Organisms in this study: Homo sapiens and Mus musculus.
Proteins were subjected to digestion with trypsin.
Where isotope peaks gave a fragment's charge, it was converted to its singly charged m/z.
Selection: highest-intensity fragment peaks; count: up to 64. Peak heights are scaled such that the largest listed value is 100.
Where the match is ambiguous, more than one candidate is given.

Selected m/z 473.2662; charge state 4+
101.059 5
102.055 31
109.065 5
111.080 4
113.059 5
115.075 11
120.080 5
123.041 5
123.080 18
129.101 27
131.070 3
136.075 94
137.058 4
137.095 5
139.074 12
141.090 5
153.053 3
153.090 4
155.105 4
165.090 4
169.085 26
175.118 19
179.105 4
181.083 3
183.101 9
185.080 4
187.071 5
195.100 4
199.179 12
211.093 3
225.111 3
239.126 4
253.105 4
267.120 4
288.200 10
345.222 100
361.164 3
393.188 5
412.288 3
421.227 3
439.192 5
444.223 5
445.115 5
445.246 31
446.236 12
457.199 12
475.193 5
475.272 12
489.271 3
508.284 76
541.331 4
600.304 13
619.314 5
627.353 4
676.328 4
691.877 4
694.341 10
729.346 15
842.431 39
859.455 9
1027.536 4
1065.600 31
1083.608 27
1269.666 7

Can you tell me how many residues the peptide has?
Length: 16 residues.

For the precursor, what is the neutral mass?
1889.036 Da, found by subtracting 1.00728 from the m/z and multiplying the difference by 4.

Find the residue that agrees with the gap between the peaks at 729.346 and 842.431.
Difference 113.085, in line with leucine or isoleucine (L/I) (residue mass 113.084).

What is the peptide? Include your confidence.
SRLDQELKLIGEYGLR (almost certain, 99%)

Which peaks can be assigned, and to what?
102.06 immonium E, 136.08 immonium Y, 175.12 y1, 187.07 int. GE, 288.20 y2, 345.22 y3, 412.29 int. KLIG, 508.28 y4, 600.30 b5, 619.31 y5-H2O, 627.35 b11(2+), 676.33 y6-H2O, 691.88 b12(2+), 694.34 y6, 729.35 b6, 842.43 b7, 1065.60 b9-H2O, 1083.61 b9